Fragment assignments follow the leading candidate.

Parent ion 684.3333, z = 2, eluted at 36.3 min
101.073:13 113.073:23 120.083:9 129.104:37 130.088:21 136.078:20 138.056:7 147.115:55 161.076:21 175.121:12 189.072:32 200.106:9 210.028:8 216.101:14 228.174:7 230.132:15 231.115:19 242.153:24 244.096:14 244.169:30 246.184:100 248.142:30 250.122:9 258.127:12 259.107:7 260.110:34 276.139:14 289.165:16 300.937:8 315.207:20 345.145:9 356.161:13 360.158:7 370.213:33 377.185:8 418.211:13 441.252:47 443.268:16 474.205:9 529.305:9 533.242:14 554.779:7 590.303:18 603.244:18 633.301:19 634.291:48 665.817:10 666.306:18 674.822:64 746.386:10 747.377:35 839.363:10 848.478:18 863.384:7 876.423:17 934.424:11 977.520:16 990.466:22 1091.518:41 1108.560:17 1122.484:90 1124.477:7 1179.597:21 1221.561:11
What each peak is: y1+ 147.12; y2+ 246.18; y5+ 529.31; y7+ 848.48; y8+ 977.52; y9+ 1108.56; y9++ 554.78; y10+ 1179.60; y10++ 590.30; b2+ 189.07; b3+ 260.11; b7+ 839.36; b10+ 1122.48; b11+ 1221.56; y1-H2O+ 129.10; y1-NH3+ 130.09; y2-H2O+ 228.17; a2+ 161.08; Imm-Y 136.08
Peptide matches:
#1 GMAMEYRPADVK | secure, 99%
Elemental formula: C58H94N16O18S2 | Calculated mass: 1366.6373 Da | Bonds covered: 7 of 11 | Precursor neutral mass: 1366.652 Da | Residues the ladder does not order: G1-M2, Y6-R7, P8-D10
Probably co-isolated: QFTNEITNENR (2+, m/z 683.33): y1+ 175.12; b2+ 276.14; y2+ 289.17; b3+ 377.19; y3+ 418.21; y5+ 633.30; y6+ 746.39

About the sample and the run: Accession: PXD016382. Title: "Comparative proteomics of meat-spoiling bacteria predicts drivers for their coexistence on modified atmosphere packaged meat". Sample details: material: bacterial cells; medium: meat simulation medium; time: exponential growth phase. The enzyme used for digestion was trypsin. The fragmentation method was HCD, and the measurements were made on Q Exactive HF-X.